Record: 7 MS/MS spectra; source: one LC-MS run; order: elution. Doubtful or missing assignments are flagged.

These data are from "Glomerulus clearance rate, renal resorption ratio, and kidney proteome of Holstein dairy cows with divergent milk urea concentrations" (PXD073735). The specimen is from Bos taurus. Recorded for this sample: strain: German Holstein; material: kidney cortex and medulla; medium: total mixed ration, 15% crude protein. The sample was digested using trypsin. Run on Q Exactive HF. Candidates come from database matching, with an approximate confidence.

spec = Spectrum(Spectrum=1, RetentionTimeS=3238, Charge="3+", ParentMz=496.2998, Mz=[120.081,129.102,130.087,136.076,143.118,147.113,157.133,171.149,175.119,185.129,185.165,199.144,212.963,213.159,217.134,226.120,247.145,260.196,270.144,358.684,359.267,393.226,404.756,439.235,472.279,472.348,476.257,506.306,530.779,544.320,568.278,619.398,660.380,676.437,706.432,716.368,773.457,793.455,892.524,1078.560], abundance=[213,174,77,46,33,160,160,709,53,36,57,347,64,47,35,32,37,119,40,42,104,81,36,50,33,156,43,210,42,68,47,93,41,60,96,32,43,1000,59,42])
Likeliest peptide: LSTVVSADQILVIK selected as M+1, probability 0.85
Peak assignments: y1+ = 147.113; y2+ = 260.196; y3+ = 359.267; y4+ = 472.348; y1-H2O+ = 129.102; y1-NH3+ = 130.087

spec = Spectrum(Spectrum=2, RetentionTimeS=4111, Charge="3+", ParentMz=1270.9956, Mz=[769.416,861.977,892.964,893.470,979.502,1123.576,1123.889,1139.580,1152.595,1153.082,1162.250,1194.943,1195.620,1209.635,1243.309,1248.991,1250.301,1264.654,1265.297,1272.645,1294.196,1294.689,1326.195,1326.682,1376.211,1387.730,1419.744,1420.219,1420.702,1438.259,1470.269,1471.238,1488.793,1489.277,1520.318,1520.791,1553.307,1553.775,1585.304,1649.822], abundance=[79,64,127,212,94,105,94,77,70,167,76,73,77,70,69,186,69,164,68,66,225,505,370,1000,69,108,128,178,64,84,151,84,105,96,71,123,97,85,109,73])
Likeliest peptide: ILVDAQETTSVPHIYAIGDVAEGRPELTPTAIM[Oxidation]AGR selected as M+3, probability 0.60
Peak assignments: y22++ = 1152.595; y25++ = 1326.195; b7+ = 769.416; b27++ = 1438.259; b28++ = 1488.793; y25-CH4SO++ = 1294.196; y25-CH4SO++ 13C = 1294.689

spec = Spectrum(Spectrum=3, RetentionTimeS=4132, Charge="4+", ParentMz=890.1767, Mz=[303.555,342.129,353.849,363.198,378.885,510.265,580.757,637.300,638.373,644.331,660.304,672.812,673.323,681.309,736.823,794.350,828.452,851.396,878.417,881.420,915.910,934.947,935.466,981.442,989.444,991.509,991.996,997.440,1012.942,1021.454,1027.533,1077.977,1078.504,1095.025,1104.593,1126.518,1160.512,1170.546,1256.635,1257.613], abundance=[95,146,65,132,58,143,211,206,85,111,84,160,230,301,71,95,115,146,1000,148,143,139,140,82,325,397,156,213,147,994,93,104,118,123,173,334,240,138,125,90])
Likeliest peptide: TLQKLDEYLN[Deamidated]SPLPDEIDENSM[Oxidation]EDIKFSTR, probability 0.30; else TLQKLDEYLNSPLPDEIDEN[Deamidated]SM[Oxidation]EDIKFSTR, probability 0.30; else TLQKLDEYLNSPLPDEIDENSM[Oxidation]EDIKFSTR selected as M+1, probability 0.15
Peak assignments under the best match: y3+ = 363.198; y4+ = 510.265; y5+ = 638.373; y13++ = 794.350; y17++ = 1021.454; y17+++ = 681.309; y18++ = 1077.977; y19++ = 1126.518; b7+ = 828.452; b8+ = 991.509; b9+ = 1104.593; y17-NH3++ = 1012.942; internal PDE = 342.129

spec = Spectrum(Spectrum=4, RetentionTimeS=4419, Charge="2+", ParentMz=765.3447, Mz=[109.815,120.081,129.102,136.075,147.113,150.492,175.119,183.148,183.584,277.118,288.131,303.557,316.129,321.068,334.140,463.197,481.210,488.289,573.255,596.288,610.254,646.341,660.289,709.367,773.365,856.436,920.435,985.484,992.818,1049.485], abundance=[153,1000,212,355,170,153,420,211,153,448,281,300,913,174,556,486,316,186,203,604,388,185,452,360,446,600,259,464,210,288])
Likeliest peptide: [Formyl]-FGTFEFLSNHM[Oxidation]R, probability 0.90
Peak assignments: y1+ = 175.119; y4+ = 573.255; y5+ = 660.289; y6+ = 773.365; y7+ = 920.435; y8+ = 1049.485; b3+ = 334.140; b4+ = 481.210; b5+ = 610.254; y5-CH4SO+ = 596.288; y8-CH4SO+ = 985.484; b3-H2O+ = 316.129; b4-H2O+ = 463.197; internal FE = 277.118; Imm-F = 120.081

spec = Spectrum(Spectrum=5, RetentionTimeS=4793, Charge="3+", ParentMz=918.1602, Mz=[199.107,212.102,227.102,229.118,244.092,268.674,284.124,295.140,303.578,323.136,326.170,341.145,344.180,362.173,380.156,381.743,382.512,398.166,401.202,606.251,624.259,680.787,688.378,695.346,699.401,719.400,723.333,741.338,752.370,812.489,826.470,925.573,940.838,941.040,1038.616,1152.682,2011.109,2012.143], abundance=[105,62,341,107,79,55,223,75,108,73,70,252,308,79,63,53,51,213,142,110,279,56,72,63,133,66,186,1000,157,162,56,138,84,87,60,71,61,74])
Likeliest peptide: ITKLDQILLNGNNITM[Oxidation]LVPGGEGPEV selected as M+1, probability 0.90
Peak assignments: y3+ = 344.180; y4+ = 401.202; y8+ = 741.338; b6+ = 699.401; b7+ = 812.489; b8+ = 925.573; b10+ = 1152.682; b13++ = 719.400; b15++ = 826.470; b18+ = 2011.109; y2-H2O+ = 229.118; y3-H2O+ = 326.170; y8-H2O+ = 723.333; internal PE-CO = 199.107; internal PGG = 212.102; internal PE = 227.102; internal DQ = 244.092; internal EGP = 284.124; internal PGGE = 341.145; internal ITM[Oxidation] = 362.173; internal PGGEG = 398.166

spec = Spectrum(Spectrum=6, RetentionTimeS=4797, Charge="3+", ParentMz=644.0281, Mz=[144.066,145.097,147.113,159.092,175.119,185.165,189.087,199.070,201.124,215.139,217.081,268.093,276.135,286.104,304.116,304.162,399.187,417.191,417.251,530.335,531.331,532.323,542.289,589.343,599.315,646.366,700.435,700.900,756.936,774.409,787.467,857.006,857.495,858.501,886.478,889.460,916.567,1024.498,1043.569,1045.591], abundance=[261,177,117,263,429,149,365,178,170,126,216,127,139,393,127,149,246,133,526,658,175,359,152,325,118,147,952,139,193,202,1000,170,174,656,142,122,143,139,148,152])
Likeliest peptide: DTSLLKDLGQASGLLLER selected as M+1, probability 0.99
Peak assignments: y1+ = 175.119; y2+ = 304.162; y3+ = 417.251; y4+ = 530.335; y6+ = 700.435; y7+ = 787.467; y8+ = 858.501; y10+ = 1043.569; y14++ = 756.936; y16++ = 857.006; b2+ = 217.081; b3+ = 304.116; b4+ = 417.191; b8+ = 886.478; b2-H2O+ = 199.070; b3-H2O+ = 286.104; b4-H2O+ = 399.187; a2+ = 189.087; internal SL = 201.124

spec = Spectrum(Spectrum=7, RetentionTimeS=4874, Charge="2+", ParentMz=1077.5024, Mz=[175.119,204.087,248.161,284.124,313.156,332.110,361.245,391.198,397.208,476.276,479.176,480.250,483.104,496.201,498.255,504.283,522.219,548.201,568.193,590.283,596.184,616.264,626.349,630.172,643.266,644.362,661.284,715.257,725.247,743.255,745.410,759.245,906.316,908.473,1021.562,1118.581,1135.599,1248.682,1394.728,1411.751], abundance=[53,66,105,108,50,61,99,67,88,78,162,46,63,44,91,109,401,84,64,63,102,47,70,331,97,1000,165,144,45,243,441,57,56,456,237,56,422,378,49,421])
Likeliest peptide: FSEDC[Trioxidation]LYLNIYTPADLTK, probability 0.90
Peak assignments: y2+ = 248.161; y3+ = 361.245; y4+ = 476.276; y6+ = 644.362; y7+ = 745.410; y8+ = 908.473; y9+ = 1021.562; y10+ = 1135.599; y11+ = 1248.682; y12+ = 1411.751; b4+ = 479.176; b5+ = 630.172; b6+ = 743.255; b7+ = 906.316; y6-H2O+ = 626.349; y10-NH3+ = 1118.581; y12-NH3+ = 1394.728; b6-H2O+ = 725.247; a6+ = 715.257; internal PAD = 284.124; internal SED = 332.110; internal YLN = 391.198; internal PADL = 397.208; internal SEDC[Trioxidation] = 483.104; internal PADLT = 498.255; internal LYLN = 504.283